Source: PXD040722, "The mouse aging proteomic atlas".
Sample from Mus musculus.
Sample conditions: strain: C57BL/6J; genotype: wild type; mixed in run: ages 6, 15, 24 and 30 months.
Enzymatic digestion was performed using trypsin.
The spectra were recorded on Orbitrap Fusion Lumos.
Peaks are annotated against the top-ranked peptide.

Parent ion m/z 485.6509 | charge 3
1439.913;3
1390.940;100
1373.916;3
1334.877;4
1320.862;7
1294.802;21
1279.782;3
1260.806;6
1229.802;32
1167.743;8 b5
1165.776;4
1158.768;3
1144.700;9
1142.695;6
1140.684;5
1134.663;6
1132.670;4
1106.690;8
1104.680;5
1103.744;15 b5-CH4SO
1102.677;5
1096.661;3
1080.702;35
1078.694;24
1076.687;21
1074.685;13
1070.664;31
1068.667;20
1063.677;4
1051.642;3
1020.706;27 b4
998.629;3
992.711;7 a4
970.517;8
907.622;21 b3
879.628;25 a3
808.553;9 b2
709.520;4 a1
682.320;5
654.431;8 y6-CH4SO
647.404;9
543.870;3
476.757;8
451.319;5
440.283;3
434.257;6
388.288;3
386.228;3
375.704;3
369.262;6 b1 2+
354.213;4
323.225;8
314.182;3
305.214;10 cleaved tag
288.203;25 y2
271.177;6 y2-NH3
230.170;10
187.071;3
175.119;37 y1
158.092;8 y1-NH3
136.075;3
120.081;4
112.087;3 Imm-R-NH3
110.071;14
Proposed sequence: (tmtpro)-K(tmtpro)AVLM(ox)IR
Reliability: very high, 99%
Mods: a TMTpro tag on the N-terminus, a TMTpro tag on K1 and oxidation on M5
Formula: C53[13C]14H121N13[15N]4O15S
Theoretical neutral mass: 1453.9300 Da
Intensity explained: 31%
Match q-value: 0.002
Neutral mass: 1453.931 Da
Residues whose order the peaks leave open: none